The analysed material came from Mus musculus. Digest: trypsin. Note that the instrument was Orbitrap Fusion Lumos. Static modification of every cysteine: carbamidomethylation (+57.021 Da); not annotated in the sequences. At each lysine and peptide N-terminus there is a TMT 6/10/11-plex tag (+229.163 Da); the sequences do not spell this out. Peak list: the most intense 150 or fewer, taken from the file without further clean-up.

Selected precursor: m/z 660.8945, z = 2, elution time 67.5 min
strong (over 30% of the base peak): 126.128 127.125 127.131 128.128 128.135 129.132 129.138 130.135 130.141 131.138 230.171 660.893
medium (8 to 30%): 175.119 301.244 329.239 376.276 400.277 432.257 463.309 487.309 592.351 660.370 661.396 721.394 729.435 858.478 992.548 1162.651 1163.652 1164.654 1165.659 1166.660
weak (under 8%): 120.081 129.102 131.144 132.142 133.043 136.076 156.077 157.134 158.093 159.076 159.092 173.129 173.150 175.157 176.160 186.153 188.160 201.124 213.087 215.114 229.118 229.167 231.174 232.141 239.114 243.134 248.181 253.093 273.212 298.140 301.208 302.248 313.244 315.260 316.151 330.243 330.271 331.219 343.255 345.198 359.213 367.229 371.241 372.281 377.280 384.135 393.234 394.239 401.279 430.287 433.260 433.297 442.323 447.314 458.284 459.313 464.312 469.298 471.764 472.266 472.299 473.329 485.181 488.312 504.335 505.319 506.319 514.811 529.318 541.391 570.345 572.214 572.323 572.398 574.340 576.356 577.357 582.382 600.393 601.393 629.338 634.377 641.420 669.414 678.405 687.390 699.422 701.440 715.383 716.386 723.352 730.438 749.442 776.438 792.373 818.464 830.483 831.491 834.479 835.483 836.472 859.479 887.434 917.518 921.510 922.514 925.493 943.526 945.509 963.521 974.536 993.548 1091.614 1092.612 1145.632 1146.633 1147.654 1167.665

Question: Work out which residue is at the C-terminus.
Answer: Lysine (K)

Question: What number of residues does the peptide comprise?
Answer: 8 residues in total.

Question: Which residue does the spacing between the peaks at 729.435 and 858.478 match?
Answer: A difference of 129.043 is observed; it matches glutamate (E), residue mass 129.043.

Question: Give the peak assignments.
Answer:
* 126.13 = tag reporter
* 127.13 = tag reporter
* 127.13 = tag reporter
* 128.13 = tag reporter
* 128.14 = tag reporter
* 129.13 = tag reporter
* 129.14 = tag reporter
* 130.14 = tag reporter
* 130.14 = tag reporter
* 131.14 = tag reporter
* 131.14 = tag reporter
* 132.14 = tag reporter M+1
* 230.17 = intact tag
* 231.17 = intact tag M+1
* 301.24 = a1
* 302.25 = a1 M+1
* 329.24 = b1
* 330.24 = b1 M+1
* 372.28 = a2
* 376.28 = y1
* 377.28 = y1 M+1
* 400.28 = b2
* 401.28 = b2 M+1
* 459.31 = a3
* 463.31 = y2
* 464.31 = y2 M+1
* 469.30 = b3-H2O
* 487.31 = b3
* 488.31 = b3 M+1
* 572.40 = a4
* 574.34 = y3-H2O
* 582.38 = b4-H2O
* 592.35 = y3
* 600.39 = b4
* 601.39 = b4 M+1
* 660.89 = precursor++
* 661.40 = precursor++ M+1
* 701.44 = a5
* 721.39 = y4
* 729.44 = b5
* 730.44 = b5 M+1
* 830.48 = a6
* 831.49 = a6 M+1
* 834.48 = y5
* 835.48 = y5 M+1
* 858.48 = b6
* 859.48 = b6 M+1
* 917.52 = a7
* 921.51 = y6
* 922.51 = y6 M+1
* 945.51 = b7
* 974.54 = y7-H2O
* 992.55 = y7
* 993.55 = y7 M+1

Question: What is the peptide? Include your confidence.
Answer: VASLEESK
Estimated confidence: very high, 99%

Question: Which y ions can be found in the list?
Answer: y1, y2, y3, y4, y5, y6 and y7.

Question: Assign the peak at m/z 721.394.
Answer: The annotation at m/z 721.394 is y4, which stands for the last 4 residues (EESK), charge 1+.